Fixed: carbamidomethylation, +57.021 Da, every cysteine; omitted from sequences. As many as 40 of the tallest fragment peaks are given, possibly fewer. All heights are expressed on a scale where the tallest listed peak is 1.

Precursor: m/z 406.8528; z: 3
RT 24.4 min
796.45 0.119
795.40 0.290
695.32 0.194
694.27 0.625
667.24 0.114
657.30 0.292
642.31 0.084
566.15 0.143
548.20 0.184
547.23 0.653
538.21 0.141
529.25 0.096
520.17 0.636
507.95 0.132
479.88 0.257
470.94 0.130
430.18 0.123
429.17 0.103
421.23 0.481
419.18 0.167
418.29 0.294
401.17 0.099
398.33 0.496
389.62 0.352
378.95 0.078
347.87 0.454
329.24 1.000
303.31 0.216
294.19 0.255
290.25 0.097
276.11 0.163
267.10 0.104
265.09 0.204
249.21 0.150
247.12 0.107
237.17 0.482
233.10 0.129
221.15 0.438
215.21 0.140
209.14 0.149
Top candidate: EMYTFEDRK
Chance of being right: 0.99
Lower-ranked matches: nothing close
Mods: none; Chemical formula: C53H79N13O18S; Error: -1.7 ppm; Intensity explained: 38%; Bond coverage: 6 of 8; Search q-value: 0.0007; From protein: Histidine--tRNA ligase (hisS, O32039); Location: 64-72; Neutral mass: 1217.537 Da
Annotation:
- 547.23: y4
- 694.27: y5
- 398.33: y6^2
- 347.87: y5^2
- 418.29: y3
- 795.40: y6
- 479.88: y7^2
- 303.31: y2
- 695.32: y5 isotope
- 548.20: y4 isotope
- 233.10: a2
- 796.45: y6 isotope

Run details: Derived from Bacillus subtilis subsp. subtilis NCIB 3610 = ATCC 6051 = DSM 10. The sample: strain: NCIB 3610; material: pellicle biofilm cells; time: 28 h. Proteins were cut into peptides with trypsin. Fragmentation was done with HCD. Fragments were measured at unit resolution, so match them within 0.5 m/z.